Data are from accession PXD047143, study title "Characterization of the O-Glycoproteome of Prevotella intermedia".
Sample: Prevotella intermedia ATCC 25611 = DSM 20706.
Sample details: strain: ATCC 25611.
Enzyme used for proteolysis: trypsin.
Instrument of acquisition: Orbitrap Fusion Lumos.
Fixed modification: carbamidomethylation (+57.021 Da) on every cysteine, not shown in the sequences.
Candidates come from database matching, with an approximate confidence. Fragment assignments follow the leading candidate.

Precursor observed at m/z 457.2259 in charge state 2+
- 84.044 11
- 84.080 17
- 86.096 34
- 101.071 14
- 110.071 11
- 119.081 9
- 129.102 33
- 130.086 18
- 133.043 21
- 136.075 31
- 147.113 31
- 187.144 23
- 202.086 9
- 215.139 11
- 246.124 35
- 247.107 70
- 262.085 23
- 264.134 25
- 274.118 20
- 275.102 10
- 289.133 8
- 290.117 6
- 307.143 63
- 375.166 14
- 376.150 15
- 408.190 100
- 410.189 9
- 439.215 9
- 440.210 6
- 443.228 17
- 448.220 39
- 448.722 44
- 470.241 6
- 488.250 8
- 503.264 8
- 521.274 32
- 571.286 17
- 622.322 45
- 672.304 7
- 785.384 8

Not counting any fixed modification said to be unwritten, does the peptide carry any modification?
No, none to report.

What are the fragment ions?
147.113 is y1 | 307.143 is y2 | 408.190 is y3 | 521.274 is y4 | 622.322 is y5 | 785.384 is y6 | 129.102 is y1-H2O | 130.086 is y1-NH3 | 289.133 is y2-H2O | 290.117 is y2-NH3 | 503.264 is y4-H2O | 274.118 is b2-H2O | 275.102 is b2-NH3 | 375.166 is b3-H2O | 376.150 is b3-NH3 | 488.250 is b4-H2O | 101.071 is a1 | 264.134 is a2 | 448.220 is p-H2O 2+ | 187.144 is int(TL-CO) | 215.139 is int(TL) | 262.085 is int(TC) | 84.044 is imm. Q-NH3 | 84.080 is imm. K-NH3 | 86.096 is imm. L/I | 133.043 is imm. C(cam) | 136.075 is imm. Y | 448.722 is p-H2O 2+ iso1

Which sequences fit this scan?
#1 QYTLTCK	0.99

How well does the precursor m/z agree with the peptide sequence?
m/z calculated: 457.2260. Resulting error: -0.3 ppm.

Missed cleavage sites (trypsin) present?
None.

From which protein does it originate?
Lipocalin-like domain-containing protein (CUB97_07310, A0A2M8MA30), residues 202 to 208 (shared; other genes: 13).

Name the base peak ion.
mz=408.190; ion=y3; description=the last 3 residues (TCK), charge 1+